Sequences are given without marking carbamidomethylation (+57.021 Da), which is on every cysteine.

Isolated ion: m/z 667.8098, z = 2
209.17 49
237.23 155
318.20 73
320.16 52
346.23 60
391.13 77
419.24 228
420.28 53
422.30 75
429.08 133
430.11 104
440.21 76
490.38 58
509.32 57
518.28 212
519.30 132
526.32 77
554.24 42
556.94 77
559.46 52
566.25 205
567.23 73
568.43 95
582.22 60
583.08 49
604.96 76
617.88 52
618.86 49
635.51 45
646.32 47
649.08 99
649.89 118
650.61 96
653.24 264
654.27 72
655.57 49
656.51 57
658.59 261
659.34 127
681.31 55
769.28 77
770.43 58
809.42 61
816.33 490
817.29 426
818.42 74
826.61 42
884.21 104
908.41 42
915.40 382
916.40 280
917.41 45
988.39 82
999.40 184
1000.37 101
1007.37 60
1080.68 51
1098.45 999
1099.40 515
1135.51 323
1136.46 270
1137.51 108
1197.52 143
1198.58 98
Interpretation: HVVDDNEFGFR - 99%
Modifications: none
Precursor error: -0.0 ppm
Bonds covered: 5 of 10
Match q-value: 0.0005
Source protein: Glycosyltransferase (KP509_38G051000, A0A8T2Q4G6)
Position in protein: 233-243
Precursor neutral mass: 1333.605 Da
Peak identities: [(209.17, "a(2)"), (237.23, "b(2)"), (318.20, "b(3)-H2O"), (509.32, "y(4)-NH3"), (526.32, "y(4)"), (566.25, "b(5)"), (567.23, "b(5) isotope"), (658.59, "p-H2O^2"), (769.28, "y(6)"), (809.42, "b(7)"), (999.40, "y(8)"), (1000.37, "y(8) isotope"), (1098.45, "y(9)"), (1099.40, "y(9) isotope"), (1197.52, "y(10)"), (1198.58, "y(10) isotope")]

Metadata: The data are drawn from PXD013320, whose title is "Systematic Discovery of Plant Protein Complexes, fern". The sample was sourced from Ceratopteris richardii. The sample: run type: fraction series; material: frond extract; extract: native extract, size exclusion chromatography. Proteolysis: trypsin. Acquisition instrument: Orbitrap Fusion. MS2 resolution: low (0.5 m/z tolerance).